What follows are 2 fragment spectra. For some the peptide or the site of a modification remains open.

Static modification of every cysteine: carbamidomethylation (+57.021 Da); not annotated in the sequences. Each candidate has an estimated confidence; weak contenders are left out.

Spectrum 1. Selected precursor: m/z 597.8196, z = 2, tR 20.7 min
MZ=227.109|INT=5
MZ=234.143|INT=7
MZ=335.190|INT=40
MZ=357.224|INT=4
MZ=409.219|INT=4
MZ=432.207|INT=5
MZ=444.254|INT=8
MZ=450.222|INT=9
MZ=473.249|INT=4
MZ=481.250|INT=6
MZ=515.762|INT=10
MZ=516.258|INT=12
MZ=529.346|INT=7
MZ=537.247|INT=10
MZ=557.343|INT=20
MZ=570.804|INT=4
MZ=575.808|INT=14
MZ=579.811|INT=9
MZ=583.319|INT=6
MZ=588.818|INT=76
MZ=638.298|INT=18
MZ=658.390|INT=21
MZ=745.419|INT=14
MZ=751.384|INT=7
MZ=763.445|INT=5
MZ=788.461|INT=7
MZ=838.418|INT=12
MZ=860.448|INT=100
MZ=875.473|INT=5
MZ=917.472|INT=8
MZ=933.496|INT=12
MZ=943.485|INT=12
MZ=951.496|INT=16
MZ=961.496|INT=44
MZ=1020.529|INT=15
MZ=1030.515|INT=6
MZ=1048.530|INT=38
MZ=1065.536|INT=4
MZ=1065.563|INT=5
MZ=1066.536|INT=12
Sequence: SRISITSDTSK, probability 0.75
Neutral mass: 1193.625 Da
Assignments:
y2 234.143
y3 335.190
y4 450.222
y5 537.247
y6 638.298
y7 751.384
y8 838.418
y9 951.496
b3 357.224
b4 444.254
b5 557.343
b6 658.390
b7 745.419
b8 860.448
b9 961.496
b9++ 481.250
b10 1048.530
y4-H2O 432.207
y9-H2O 933.496
b9-H2O 943.485
b10-H2O 1030.515
b10-H2O++ 515.762
b10-NH3++ 516.258
a5 529.346
a10 1020.529
precursor-H2O++ 588.818

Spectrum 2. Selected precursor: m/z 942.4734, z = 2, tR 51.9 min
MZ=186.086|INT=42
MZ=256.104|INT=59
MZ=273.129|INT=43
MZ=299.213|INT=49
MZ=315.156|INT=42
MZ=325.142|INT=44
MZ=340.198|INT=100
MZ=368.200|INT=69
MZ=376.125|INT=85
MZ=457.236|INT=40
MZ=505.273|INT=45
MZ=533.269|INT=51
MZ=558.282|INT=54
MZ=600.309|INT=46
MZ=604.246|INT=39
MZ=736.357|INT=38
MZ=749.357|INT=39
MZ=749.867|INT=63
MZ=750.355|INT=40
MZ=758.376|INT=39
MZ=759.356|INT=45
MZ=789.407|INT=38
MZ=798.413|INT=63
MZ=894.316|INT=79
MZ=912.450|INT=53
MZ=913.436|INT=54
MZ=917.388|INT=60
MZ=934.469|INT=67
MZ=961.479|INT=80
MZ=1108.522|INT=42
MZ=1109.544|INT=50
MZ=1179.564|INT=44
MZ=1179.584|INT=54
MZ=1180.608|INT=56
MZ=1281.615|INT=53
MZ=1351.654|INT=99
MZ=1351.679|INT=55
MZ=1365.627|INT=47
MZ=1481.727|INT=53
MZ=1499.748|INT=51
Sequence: ANSLFATAFYQHLADSK, probability 0.75
Neutral mass: 1882.932 Da
Assignments:
y7 798.413
y8 961.479
y9 1108.522
y10 1179.584
y13++ 749.867
b2 186.086
b5 533.269
b12 1351.654
y13-NH3 1481.727
b4-H2O 368.200
b8-H2O 758.376
b8-NH3 759.356
a5 505.273

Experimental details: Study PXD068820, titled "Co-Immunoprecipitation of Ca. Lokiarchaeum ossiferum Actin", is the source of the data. Organism: Candidatus Lokiarchaeum ossiferum. The study asks which proteins interact with the archaeal actin homologue (Lokiactin) in the Asgard archaeon Candidatus Lokiarchaeum ossiferum, as part of work on actin-dependent protrusion dynamics and crawling motility. Formaldehyde-crosslinked enrichment cultures were lysed, and Lokiactin complexes were immunoprecipitated with an anti-Lokiactin antibody, with IgG beads as the negative control, in replicate pull-downs. Sample details: material: formaldehyde-crosslinked cell lysate; treatment: IgG beads (control); extract: immunoprecipitation, on-bead digest. The protein sample was treated with trypsin for digestion. Instrument: timsTOF HT.